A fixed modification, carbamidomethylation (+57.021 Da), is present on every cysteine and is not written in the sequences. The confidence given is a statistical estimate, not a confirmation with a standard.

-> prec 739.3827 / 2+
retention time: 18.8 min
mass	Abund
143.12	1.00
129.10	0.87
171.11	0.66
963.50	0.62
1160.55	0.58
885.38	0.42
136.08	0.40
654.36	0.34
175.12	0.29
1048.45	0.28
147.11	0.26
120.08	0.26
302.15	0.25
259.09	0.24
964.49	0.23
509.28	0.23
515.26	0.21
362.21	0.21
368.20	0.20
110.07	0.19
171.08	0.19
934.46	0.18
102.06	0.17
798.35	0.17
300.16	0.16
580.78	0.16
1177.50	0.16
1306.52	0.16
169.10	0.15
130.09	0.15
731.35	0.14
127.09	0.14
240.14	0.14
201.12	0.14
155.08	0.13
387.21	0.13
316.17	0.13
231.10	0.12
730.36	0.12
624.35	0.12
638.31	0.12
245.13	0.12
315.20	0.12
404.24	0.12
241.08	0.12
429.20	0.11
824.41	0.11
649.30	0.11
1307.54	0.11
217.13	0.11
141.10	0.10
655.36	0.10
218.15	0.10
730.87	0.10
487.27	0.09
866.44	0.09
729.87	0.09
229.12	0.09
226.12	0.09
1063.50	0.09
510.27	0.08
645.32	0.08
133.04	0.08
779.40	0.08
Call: FPAAQPPDPNQPAK [very high]
Formula: C67H100N18O20
Theoretical neutral mass: 1476.7361 Da
Error: +10.0 ppm
Intensity explained: 34%
Bond coverage: 9 of 13
Protein: Dematin (DMTN, Q08495)
Residues: 173-186
Species: Homo sapiens
Precursor neutral mass: 1476.751 Da
Stretches of unproven order: F1-P2, P7-D8, P9-Q11
Ion assignments: 129.10 [y1-H2O] | 963.50 [y9] | 654.36 [y6] | 147.11 [y1] | 120.08 [imm. F] | 515.26 [b5] | 368.20 [PAAQ internal] | 130.09 [y1-NH3] | 240.14 [PAA internal] | 201.12 [y2-NH3] | 387.21 [b4] | 316.17 [b3] | 245.13 [b2] | 315.20 [y3] | 824.41 [b8] | 649.30 [PPDPNQ internal] | 217.13 [a2] | 218.15 [y2] | 730.87 [parent-NH3++] | 487.27 [a5] | 866.44 [y8]

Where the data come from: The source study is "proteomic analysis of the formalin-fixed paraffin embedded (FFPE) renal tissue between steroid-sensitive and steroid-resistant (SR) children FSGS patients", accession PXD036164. Sampled organism(s): Homo sapiens. Sample details: material: kidney biopsy, formalin-fixed paraffin-embedded; clinical group: focal segmental glomerulosclerosis (children). Proteins were cut into peptides with trypsin. Instrument and fragmentation method: Q Exactive HF, HCD.